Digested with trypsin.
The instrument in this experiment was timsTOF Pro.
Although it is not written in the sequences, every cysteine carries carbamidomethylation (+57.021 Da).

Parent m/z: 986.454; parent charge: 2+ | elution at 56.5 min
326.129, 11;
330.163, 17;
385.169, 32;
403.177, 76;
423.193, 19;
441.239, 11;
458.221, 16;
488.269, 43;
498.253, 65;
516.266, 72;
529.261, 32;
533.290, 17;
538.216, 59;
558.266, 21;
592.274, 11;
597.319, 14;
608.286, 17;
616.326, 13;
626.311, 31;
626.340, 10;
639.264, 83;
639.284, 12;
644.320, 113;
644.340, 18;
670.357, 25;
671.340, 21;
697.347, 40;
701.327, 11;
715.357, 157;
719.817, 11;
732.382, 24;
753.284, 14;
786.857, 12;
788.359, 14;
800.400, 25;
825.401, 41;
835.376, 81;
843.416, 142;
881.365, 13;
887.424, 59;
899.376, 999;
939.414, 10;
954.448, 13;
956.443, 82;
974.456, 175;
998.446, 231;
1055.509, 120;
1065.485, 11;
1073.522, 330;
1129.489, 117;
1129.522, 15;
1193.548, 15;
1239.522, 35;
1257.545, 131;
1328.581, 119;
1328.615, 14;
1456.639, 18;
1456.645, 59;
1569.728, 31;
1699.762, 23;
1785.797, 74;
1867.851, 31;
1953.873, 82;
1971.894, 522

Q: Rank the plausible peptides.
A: SVSELQAQMVPYTDEM[Oxidation]K - confident

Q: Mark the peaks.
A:
| m/z | ion |
|---|---|
| 330.163 | int. SEL |
| 385.169 | b4-18 |
| 403.177 | b4 |
| 423.193 | y3 |
| 458.221 | int. SELQ |
| 488.269 | a5 |
| 498.253 | b5-18 |
| 516.266 | b5 |
| 538.216 | y4 |
| 616.326 | a6 |
| 626.311 | b6-18 |
| 639.264 | y5 |
| 644.320 | b6 |
| 697.347 | b7-18 |
| 715.357 | b7 |
| 719.817 | y12-18(2+) |
| 825.401 | b8-18 |
| 835.376 | y7-64 |
| 843.416 | b8 |
| 881.365 | y7-18 |
| 899.376 | y7 |
| 954.448 | parent-64(2+) |
| 956.443 | b9-18 |
| 974.456 | b9 |
| 998.446 | y8 |
| 1055.509 | b10-18 |
| 1065.485 | y9-64 |
| 1073.522 | b10 |
| 1129.489 | y9 |
| 1193.548 | y10-64 |
| 1239.522 | y10-18 |
| 1257.545 | y10 |
| 1328.581 | y11 |
| 1456.645 | y12 |
| 1569.728 | y13 |
| 1785.797 | y15 |
| 1867.851 | y16-17 |
| 1971.894 | parent |

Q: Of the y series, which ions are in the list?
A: y3, y4, y5, y7, y8, y9, y10, y11, y12, y13 and y15.